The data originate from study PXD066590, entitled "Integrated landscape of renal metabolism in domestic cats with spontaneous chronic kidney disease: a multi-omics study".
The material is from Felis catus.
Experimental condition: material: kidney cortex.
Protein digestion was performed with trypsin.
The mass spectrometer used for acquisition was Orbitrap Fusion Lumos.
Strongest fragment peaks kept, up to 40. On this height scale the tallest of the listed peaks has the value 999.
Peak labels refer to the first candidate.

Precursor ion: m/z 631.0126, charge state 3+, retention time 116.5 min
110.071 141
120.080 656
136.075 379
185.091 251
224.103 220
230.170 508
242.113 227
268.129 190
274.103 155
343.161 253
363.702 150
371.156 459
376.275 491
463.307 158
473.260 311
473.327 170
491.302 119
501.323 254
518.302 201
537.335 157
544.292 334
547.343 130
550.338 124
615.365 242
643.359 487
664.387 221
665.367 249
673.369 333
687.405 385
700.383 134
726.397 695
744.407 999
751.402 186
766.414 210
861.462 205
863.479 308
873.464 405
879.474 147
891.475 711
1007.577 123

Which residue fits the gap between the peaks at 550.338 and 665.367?
The spacing of 115.029 matches asparagine (N) with deamidation, whose residue mass is 115.027.

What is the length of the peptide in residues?
A total of 13 residues.

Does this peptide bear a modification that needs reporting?
Yes, as follows: a TMT 6/10/11-plex tag on the N-terminus, deamidation on N10 and a TMT 6/10/11-plex tag on K13.

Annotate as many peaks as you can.
120.080 -> imm. F; 136.075 -> imm. Y; 230.170 -> tag ion; 376.275 -> y1; 463.307 -> y2; 473.327 -> a3; 501.323 -> b3; 550.338 -> y3; 664.387 -> b4; 665.367 -> y4; 766.414 -> y5; 861.462 -> b6-18; 879.474 -> b6

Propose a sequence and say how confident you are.
(tmt)-ASIYQSVFTN(deam)SSK(tmt)
Estimated probability: 99%

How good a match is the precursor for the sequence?
The calculated value is m/z 631.0120, and the resulting error is +1.0 ppm.

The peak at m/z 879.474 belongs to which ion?
The identity of the m/z 879.474 peak is b6: the first 6 residues (ASIYQS), charge 1+.

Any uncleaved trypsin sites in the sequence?
No, none.

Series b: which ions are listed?
b3, b4 and b6.